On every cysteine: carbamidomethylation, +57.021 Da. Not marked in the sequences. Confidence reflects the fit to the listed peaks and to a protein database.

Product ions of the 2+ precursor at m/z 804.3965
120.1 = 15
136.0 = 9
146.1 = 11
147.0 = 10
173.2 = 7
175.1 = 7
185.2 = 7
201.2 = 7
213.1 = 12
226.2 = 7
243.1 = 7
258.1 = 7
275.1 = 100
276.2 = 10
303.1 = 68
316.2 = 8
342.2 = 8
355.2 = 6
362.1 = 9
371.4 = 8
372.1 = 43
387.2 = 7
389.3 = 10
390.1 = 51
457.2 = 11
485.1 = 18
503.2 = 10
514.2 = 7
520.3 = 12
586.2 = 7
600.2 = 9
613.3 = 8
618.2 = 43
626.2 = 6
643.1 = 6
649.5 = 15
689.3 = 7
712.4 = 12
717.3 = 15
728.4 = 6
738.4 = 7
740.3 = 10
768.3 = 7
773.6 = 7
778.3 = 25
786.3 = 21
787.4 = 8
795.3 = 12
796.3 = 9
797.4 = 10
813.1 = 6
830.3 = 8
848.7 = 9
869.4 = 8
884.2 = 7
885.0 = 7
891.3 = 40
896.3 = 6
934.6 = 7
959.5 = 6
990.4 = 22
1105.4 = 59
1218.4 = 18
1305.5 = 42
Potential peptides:
1. (+26)-EFSIDVLEEMLEK: very likely, 90%
Theoretical neutral mass: 1606.7800 Da | Explained intensity: 67% | Observed mass: 1606.778 Da | Order taken from the database: E1-F2, L11-K13
Peak labels:
275.1 a2
303.1 b2
1105.4 y9
390.1 b3
372.1 b3-H2O or y3-NH3
618.2 b5
1305.5 y11
891.3 y7
778.3 y6
990.4 y8
1218.4 y10
485.1 b4-H2O
649.5 y5
120.1 immonium F
717.3 b6
520.3 y4
795.3 p-H2O^2
389.3 y3
503.2 b4
600.2 b5-H2O
362.1 a3
830.3 b7
258.1 y2-H2O
689.3 a6
959.5 b8

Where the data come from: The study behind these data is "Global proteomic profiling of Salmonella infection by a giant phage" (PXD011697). Source species: Salmonella phage SPN3US. Sample conditions: material: cells; medium: M9CA medium with glucose. Digested with trypsin. MS used: Orbitrap Fusion Lumos. MS2 resolution: low (0.5 m/z tolerance).